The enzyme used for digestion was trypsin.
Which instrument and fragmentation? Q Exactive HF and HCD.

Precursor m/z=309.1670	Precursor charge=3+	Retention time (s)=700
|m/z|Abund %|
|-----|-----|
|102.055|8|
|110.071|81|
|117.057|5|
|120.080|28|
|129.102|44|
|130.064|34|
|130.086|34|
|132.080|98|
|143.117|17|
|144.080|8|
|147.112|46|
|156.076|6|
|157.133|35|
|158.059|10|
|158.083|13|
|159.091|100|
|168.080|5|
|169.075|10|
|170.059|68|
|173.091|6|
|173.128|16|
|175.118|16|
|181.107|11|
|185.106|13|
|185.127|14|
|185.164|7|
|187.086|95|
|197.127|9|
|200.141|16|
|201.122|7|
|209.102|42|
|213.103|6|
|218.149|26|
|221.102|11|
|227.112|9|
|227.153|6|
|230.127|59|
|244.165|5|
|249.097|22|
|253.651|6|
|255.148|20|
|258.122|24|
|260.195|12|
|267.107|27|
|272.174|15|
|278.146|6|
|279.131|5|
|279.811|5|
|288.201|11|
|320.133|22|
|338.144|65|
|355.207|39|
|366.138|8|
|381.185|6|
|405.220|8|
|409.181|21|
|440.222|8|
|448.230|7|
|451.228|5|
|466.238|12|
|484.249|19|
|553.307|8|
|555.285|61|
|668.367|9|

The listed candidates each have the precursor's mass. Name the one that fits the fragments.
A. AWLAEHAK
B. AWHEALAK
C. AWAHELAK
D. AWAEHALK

A
Count the b and y ions that match: 8 for A, 4 for B, 4 for C and 4 for D.

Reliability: 0.99
Peak annotations: immonium E = 102.055; immonium H = 110.071; y1-H2O = 129.102; y1-NH3 = 130.086; y1 = 147.112; immonium W = 159.091; y2-NH3 = 201.122; y2 = 218.149; a2 = 230.127; b2 = 258.122; y5^2 = 278.146; AEH-H2O internal = 320.133; AEH internal = 338.144; y3 = 355.207; b7-H2O^2 = 381.185; AEHA internal = 409.181; LAEH internal = 451.228; y4-H2O = 466.238; y4 = 484.249; y5 = 555.285; y6 = 668.367